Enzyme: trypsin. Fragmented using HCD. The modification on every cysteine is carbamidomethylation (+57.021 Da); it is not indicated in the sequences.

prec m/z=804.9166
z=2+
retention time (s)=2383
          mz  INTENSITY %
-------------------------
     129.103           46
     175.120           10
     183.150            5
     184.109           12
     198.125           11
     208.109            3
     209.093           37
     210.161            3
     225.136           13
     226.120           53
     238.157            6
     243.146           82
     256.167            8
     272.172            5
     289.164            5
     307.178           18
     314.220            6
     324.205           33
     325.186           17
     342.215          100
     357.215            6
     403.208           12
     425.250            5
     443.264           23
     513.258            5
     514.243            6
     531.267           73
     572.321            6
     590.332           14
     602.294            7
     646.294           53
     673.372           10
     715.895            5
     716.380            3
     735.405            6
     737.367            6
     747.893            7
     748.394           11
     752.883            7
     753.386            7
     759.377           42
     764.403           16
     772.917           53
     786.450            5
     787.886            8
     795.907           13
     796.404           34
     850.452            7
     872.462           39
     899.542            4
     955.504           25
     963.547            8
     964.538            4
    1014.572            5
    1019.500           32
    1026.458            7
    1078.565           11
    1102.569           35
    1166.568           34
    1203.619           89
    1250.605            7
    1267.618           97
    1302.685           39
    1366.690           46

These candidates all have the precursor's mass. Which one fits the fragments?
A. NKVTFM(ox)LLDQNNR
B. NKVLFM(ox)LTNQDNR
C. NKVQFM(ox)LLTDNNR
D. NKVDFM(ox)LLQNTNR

Option: A; peptide: NKVTFM(ox)LLDQNNR. Matched b and y ions per candidate: 20 for A, 9 for B, 8 for C and 7 for D.

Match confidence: 99%
Ions assigned:
175.12 → y1
289.16 → y2
403.21 → y3
531.27 → y4
646.29 → y5
759.38 → y6
872.46 → y7
1019.50 → y8
1166.57 → y9
1267.62 → y10
1366.69 → y11
747.89 → y12(2+)
243.15 → b2
342.22 → b3
443.26 → b4
590.33 → b5
737.37 → b6
850.45 → b7
963.55 → b8
1078.57 → b9
513.26 → y4-18
514.24 → y4-17
955.50 → y8-64
1102.57 → y9-64
1203.62 → y10-64
1302.69 → y11-64
715.90 → y12-64(2+)
225.14 → b2-18
226.12 → b2-17
324.21 → b3-18
325.19 → b3-17
425.25 → b4-18
572.32 → b5-18
673.37 → b6-64
786.45 → b7-64
899.54 → b8-64
1014.57 → b9-64
314.22 → a3
772.92 → precursor-64(2+)
795.91 → precursor-18(2+)
796.40 → precursor-17(2+)
748.39 → y12(2+) M+1